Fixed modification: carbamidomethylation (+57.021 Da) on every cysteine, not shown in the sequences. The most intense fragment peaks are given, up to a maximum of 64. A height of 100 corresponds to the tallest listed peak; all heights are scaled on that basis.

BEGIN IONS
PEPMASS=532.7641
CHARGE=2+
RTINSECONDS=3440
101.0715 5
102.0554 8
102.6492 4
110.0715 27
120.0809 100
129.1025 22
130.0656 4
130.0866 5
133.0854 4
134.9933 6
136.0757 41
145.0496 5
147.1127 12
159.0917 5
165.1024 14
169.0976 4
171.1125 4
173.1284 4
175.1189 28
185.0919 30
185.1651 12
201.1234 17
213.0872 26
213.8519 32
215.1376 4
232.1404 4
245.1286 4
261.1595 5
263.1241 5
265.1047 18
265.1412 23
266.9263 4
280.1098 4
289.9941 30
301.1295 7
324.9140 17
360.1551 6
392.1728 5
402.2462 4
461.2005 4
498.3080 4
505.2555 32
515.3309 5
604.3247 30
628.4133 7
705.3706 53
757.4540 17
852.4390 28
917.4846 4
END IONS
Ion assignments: y1 175.1189; y2 232.1404; y3 392.1728; y4 505.2555; y5 604.3247; y6 705.3706; y7 852.4390; b2 213.0872; b3 360.1551; b4 461.2005; a2 185.0919; int TV-CO 173.1284; int TV 201.1234; int PF 245.1286; immonium F 120.0809
Candidate: DPFTVICGR
Estimated probability: 99%
Could also be: n/a
Mods: only the fixed ones | Molecular formula: C46H73N13O14S | Calculated mass: 1063.5121 Da | Share of listed intensity explained: 50% | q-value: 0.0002 | Protein: Rho guanine nucleotide exchange factor 40 (Arhgef40, Q3UPH7)

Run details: Sample: Mus musculus. Sample conditions: strain: mHippoE-2; material: hippocampal cell line lysate; extract: RNA pulldown, streptavidin-agarose, biotin elution. Digest: trypsin. The mass spectrometer used for acquisition was Q Exactive HF.